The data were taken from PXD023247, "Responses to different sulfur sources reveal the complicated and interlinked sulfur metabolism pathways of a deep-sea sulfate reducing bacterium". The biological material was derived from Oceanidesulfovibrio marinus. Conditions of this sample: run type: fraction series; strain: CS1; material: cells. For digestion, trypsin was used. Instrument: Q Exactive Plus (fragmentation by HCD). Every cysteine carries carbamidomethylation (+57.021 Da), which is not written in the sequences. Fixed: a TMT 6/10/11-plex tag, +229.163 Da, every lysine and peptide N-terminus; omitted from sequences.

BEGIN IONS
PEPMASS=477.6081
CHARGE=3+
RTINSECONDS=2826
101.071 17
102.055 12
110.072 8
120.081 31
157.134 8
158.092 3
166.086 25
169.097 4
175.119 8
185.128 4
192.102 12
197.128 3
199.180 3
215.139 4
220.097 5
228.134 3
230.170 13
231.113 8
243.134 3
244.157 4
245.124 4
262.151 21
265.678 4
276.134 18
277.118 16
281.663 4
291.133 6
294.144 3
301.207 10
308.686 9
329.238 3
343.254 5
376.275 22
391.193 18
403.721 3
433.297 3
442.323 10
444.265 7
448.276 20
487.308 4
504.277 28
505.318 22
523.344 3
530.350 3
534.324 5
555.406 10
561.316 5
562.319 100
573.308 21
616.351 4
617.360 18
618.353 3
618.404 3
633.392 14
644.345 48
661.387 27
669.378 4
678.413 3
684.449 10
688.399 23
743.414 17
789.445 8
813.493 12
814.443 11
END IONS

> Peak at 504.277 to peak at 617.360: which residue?
A difference of 113.083 is observed; it matches leucine or isoleucine (L/I), residue mass 113.084.

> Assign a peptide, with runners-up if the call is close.
VDEAVALLESR, almost certain, 99%

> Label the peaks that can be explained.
[(102.055, "Imm-E"), (158.092, "y1-NH3"), (175.119, "y1"), (230.170, "tag ion"), (245.124, "y2-NH3"), (262.151, "y2"), (329.238, "b1"), (391.193, "y3"), (444.265, "b2"), (504.277, "y4"), (573.308, "b3"), (616.351, "a4"), (617.360, "y5"), (644.345, "b4"), (688.399, "y6"), (743.414, "b5"), (814.443, "b6")]